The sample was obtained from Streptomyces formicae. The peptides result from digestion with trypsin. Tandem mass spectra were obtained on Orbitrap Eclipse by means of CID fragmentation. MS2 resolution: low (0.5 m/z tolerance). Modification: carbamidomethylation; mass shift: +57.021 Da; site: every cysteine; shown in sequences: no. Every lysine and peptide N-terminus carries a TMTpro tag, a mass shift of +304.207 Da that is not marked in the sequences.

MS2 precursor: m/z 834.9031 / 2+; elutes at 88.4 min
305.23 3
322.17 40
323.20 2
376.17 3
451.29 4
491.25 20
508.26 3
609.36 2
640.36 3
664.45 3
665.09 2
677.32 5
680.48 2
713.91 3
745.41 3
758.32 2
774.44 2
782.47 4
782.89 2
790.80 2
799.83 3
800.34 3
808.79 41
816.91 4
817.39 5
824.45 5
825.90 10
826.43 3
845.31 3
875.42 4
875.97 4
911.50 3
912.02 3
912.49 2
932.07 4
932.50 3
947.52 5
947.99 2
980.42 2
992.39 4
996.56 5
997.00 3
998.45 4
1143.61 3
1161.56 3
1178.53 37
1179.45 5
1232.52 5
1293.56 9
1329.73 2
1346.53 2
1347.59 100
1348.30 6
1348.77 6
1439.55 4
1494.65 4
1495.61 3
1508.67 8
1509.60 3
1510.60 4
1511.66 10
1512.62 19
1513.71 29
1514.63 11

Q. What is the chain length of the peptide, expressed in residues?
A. It contains 11 residues.

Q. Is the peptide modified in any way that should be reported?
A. Nope.

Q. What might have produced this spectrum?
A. ADWFSSYADFR (very strong)

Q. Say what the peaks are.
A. 305.23: y2-NH3 | 322.17: y2 | 376.17: b1 | 491.25: b2 | 508.26: y4 | 677.32: b3 | 758.32: y6 | 824.45: b4 | 825.90: precursor-H2O 2+ | 845.31: y7 | 911.50: b5 | 980.42: b6-H2O | 992.39: y8 | 998.45: b6 | 1143.61: b7-H2O | 1161.56: b7 | 1178.53: y9 | 1179.45: y9 isotope | 1232.52: b8 | 1293.56: y10 | 1329.73: b9-H2O | 1347.59: b9 | 1494.65: b10 | 1495.61: b10 isotope

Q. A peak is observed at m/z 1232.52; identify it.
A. m/z 1232.52: b8, the first 8 residues (ADWFSSYA), charge 1+.

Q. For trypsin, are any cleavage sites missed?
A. Zero missed sites.